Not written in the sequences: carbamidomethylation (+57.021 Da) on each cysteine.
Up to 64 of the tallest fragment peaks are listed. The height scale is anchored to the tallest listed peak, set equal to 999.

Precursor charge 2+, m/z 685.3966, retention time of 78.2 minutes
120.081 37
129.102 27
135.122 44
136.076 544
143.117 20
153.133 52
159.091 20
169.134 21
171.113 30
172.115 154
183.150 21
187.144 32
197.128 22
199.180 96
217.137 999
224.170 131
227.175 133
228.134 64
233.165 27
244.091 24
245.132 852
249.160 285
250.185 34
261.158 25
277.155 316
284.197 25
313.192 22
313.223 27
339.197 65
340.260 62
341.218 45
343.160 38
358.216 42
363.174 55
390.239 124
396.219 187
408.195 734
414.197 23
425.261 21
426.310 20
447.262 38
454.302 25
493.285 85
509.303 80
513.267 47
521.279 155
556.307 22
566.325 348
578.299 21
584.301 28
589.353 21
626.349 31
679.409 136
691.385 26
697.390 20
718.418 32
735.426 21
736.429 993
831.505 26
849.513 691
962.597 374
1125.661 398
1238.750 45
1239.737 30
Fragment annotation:
y1+: 153.133
y2+: 224.170
y3+: 339.197
y4+: 396.219
y5+: 509.303
y6+: 566.325
y7+: 679.409
y8+: 736.429
y9+: 849.513
y9++: 425.261
y10+: 962.597
y11+: 1125.661
y12+: 1238.750
b2+: 245.132
b3+: 408.195
b4+: 521.279
b6+: 691.385
y1-H2O+: 135.122
y8-H2O+: 718.418
y9-H2O+: 831.505
a2+: 217.137
a4+: 493.285
int(IG-CO): 143.117
int(IG): 171.113
int(LI-CO): 199.180
int(LI): 227.175
int(GLG): 228.134
int(GDA): 244.091
int(LY-CO): 249.160
int(LY): 277.155
int(LIG): 284.197
int(IGLG): 341.218
int(GLGD): 343.160
int(LYL): 390.239
int(YLIG): 447.262
immonium Y: 136.076
y12+ M+1: 1239.737
Hits:
#1 MLYLIGLGLGDAK[Label:13C(6)], high, 99%
Modifications: a heavy SILAC label on K13; Molecular formula: C57[13C]6H106N14O17S; Precursor error: +0.3 ppm; Matched intensity: 90%; Bond coverage: 12 of 12; Taxon: Homo sapiens; Measured neutral mass: 1368.779 Da; Stretches of unproven order: none

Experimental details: Sample: Homo sapiens. The sample: material: kidney cells; treatment: proteasome inhibitor MG132; dose: 1 mM; time: 16 hours; medium: SILAC DMEM with 10% dialyzed fetal bovine serum; extract: K-ε-GG ubiquitin remnant peptide enrichment; method: SILAC (heavy Arg10/Lys6 vs light), Orbitrap Elite; silac mix: ASB11 overexpression (heavy) vs empty vector (light). Proteins were digested with trypsin. Tandem mass spectra were obtained by HCD.